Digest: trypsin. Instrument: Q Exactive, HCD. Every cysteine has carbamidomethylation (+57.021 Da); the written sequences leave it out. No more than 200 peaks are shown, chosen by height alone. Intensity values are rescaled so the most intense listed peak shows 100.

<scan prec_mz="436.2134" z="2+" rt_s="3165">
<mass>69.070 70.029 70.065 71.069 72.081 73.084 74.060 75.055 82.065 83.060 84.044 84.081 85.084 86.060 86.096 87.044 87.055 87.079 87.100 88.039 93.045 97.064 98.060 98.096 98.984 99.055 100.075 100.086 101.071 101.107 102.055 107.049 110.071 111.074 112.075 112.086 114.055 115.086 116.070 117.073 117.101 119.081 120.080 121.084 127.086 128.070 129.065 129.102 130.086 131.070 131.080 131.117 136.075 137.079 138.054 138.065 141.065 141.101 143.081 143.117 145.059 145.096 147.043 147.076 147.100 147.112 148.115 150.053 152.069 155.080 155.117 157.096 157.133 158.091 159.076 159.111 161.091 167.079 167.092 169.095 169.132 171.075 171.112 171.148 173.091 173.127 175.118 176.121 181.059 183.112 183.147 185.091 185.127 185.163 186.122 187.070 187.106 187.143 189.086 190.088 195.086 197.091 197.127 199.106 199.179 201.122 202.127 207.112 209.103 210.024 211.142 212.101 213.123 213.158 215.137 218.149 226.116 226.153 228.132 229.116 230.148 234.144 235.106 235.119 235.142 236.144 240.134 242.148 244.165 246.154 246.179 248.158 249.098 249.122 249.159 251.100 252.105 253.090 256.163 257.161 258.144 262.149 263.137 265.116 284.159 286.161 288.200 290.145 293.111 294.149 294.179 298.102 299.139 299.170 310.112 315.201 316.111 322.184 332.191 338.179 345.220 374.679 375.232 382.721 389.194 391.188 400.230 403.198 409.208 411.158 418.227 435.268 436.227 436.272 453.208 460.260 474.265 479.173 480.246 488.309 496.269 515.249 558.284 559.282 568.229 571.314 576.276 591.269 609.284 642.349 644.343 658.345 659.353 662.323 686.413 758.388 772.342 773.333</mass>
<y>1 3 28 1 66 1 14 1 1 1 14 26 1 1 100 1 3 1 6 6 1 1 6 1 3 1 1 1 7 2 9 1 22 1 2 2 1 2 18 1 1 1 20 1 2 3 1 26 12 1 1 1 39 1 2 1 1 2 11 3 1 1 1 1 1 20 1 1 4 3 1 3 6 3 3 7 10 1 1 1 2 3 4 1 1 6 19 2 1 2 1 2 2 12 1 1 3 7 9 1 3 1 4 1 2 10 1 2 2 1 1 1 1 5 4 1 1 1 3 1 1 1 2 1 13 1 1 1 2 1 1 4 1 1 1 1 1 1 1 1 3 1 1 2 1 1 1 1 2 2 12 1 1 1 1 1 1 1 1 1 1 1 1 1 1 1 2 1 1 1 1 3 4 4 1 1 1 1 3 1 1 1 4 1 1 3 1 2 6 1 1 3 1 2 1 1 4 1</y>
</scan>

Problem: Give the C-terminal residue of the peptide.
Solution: Residue: lysine (K).

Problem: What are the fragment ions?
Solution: y1 147.112; y2 294.179; y3 409.208; y4 480.246; y5 609.284; y6 772.342; b2 263.137; y1-H2O 129.102; y1-NH3 130.086; y5-H2O 591.269; a2 235.142; internal EAD-H2O 298.102; internal EAD 316.111; internal YEAD 479.173; immonium V 72.081; immonium E-H2O 84.044; immonium K-NH3 84.081; immonium D 88.039; immonium K 101.107; immonium E 102.055; immonium F 120.080; immonium Y 136.075; immonium V isotope 73.084; immonium K-NH3 isotope 85.084; immonium F isotope 121.084; immonium Y isotope 137.079; y1 isotope 148.115; a2 isotope 236.144

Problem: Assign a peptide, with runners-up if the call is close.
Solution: VYEADFK
Match probability: 99%
Probably mixed in: VLSPEAVR, charge 2, m/z 435.76; its peaks: y1 175.118; b2 213.158; y3 345.220; y4 474.265; y5 571.314; y6 658.345